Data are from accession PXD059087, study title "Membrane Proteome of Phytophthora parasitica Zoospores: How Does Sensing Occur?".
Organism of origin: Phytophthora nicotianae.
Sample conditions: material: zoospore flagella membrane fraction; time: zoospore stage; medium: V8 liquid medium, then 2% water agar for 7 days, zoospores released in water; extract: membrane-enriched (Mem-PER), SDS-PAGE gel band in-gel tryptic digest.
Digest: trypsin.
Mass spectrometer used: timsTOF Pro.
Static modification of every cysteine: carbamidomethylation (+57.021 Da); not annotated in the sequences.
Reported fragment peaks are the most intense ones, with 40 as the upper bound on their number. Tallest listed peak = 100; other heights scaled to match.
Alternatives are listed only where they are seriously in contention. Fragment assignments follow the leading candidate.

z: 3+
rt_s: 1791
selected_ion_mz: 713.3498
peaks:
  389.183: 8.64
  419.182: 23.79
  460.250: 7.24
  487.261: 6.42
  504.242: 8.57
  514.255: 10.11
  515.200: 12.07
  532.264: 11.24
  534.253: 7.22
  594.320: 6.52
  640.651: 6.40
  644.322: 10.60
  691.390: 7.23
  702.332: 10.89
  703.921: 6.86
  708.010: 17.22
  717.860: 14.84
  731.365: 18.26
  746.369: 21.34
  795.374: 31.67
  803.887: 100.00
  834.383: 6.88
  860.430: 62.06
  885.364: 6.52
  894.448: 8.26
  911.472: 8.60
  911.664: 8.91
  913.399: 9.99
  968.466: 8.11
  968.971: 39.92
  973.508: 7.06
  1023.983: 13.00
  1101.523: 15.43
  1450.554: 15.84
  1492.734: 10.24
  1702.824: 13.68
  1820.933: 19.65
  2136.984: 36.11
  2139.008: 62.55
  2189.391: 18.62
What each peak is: 731.365 y6, 1101.523 y9 +QLE, 644.322 y11(2+) +SV, 717.860 y12(2+) +F, 746.369 y13(2+) +G, 803.887 y14(2+) +N[Deamidated], 860.430 y15(2+) +L, 968.466 y17(2+) +DT, 419.182 b4, 532.264 b5 +L, 795.374 y14-NH3(2+), 1702.824 y15-NH3, 514.255 b5-H2O
Top hit: TTDTLN[Deamidated]GFSVQLETGNHFR
How sure: 90%
Chemical formula: C92H140N26O33; Mass error: +9.3 ppm; Bond coverage: 8 of 18; Neutral mass: 2137.028 Da; Order not shown by the fragments: D3-T4, S9-V10, Q11-E13, T14-R19